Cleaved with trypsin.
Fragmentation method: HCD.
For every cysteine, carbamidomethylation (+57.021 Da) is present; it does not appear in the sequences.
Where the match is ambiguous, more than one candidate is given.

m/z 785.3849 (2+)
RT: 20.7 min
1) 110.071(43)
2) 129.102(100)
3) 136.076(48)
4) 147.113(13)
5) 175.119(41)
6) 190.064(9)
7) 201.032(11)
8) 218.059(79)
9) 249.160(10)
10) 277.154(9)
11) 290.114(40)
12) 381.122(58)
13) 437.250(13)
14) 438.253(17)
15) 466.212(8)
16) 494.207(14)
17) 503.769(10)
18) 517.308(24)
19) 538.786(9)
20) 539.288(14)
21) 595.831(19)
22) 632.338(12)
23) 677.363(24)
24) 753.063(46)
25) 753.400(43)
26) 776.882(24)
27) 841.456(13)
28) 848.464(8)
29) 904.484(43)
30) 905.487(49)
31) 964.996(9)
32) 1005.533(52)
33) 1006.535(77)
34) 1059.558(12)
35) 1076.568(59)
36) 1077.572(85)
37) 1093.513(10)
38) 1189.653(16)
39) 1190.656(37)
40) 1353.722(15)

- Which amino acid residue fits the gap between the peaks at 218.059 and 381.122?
  The match is tyrosine (Y): gap 163.063, residue mass 163.063.

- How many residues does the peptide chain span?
  It has 14 residues.

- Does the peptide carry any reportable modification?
  None.

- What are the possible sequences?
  {"GCYLATGSKDQTIR": "99%"}

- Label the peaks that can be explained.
    175.119 y1
  517.308 y4
  632.338 y5
  904.484 y8
  1005.533 y9
  1076.568 y10
  538.786 y10++
  1189.653 y11
  218.059 b2
  381.122 b3
  494.207 b4
  190.064 a2
  466.212 a4
  249.160 internal YL-CO
  277.154 internal YL
  136.076 imm(Y)
  905.487 y8 isotope

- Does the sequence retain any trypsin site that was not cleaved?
  1 in total, after K9.

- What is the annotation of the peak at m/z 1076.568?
  The peak at m/z 1076.568 is y10: the last 10 residues (ATGSKDQTIR), charge 1+.